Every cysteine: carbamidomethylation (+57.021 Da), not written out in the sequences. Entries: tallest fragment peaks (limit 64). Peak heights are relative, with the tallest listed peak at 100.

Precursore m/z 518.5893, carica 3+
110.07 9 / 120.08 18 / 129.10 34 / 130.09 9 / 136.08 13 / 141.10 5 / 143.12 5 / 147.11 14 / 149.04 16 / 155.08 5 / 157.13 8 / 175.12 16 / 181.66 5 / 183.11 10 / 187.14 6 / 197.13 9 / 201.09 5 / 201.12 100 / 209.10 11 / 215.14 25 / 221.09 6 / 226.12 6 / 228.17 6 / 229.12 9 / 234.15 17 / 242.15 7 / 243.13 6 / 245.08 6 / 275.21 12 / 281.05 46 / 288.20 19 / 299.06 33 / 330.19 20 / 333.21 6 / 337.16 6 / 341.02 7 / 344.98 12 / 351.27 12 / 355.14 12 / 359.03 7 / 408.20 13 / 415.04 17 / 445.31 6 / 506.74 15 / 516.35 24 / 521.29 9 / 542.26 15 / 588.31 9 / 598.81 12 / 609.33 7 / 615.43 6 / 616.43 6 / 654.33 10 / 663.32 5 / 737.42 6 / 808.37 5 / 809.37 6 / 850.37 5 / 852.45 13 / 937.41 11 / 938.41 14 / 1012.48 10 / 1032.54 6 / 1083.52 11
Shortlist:
1. DLELACDKFEVSK (secure)
Modified residues: only the fixed ones | Formula: C67H108N16O24S | Mass error: +1.1 ppm | Bond coverage: 10 of 12 | Organism: Mycobacterium tuberculosis | Measured neutral mass: 1552.746 Da | Stretches of unproven order: D1-L2, F9-E10
Fragment ions:
110.07 9 = ? / 120.08 18 = immonium F / 129.10 34 = y1-H2O / 130.09 9 = y1-NH3 / 136.08 13 = ? / 141.10 5 = ? / 143.12 5 = ? / 147.11 14 = y1 / 149.04 16 = ? / 155.08 5 = ? / 157.13 8 = ? / 175.12 16 = ? / 181.66 5 = ? / 183.11 10 = ? / 187.14 6 = ? / 197.13 9 = ? / 201.09 5 = ? / 201.12 100 = a2 / 209.10 11 = ? / 215.14 25 = ? / 221.09 6 = ? / 226.12 6 = ? / 228.17 6 = ? / 229.12 9 = b2 / 234.15 17 = y2 / 242.15 7 = ? / 243.13 6 = ? / 245.08 6 = ? / 275.21 12 = ? / 281.05 46 = ? / 288.20 19 = ? / 299.06 33 = ? / 330.19 20 = ? / 333.21 6 = y3 / 337.16 6 = ? / 341.02 7 = ? / 344.98 12 = ? / 351.27 12 = ? / 355.14 12 = ? / 359.03 7 = ? / 408.20 13 = ? / 415.04 17 = ? / 445.31 6 = ? / 506.74 15 = y8(2+) / 516.35 24 = ? / 521.29 9 = ? / 542.26 15 = y9(2+) / 588.31 9 = ? / 598.81 12 = y10(2+) / 609.33 7 = y5 / 615.43 6 = ? / 616.43 6 = ? / 654.33 10 = y11-H2O(2+) / 663.32 5 = y11(2+) / 737.42 6 = y6 / 808.37 5 = ? / 809.37 6 = ? / 850.37 5 = ? / 852.45 13 = y7 / 937.41 11 = ? / 938.41 14 = ? / 1012.48 10 = y8 / 1032.54 6 = ? / 1083.52 11 = y9
Probably co-isolated: AHGAALGDDEVAAVKK (3+), giving 209.10 b2 | 275.21 y2 | 337.16 b4 | 408.20 b5 | 445.31 y4 | 516.35 y5 | 521.29 b6 | 615.43 y6 | 808.37 b9

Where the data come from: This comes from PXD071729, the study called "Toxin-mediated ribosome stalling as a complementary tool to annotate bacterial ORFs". The sample was sourced from Mycobacterium tuberculosis H37Rv. Cleavage enzyme: trypsin. Spectra were acquired on Orbitrap Eclipse.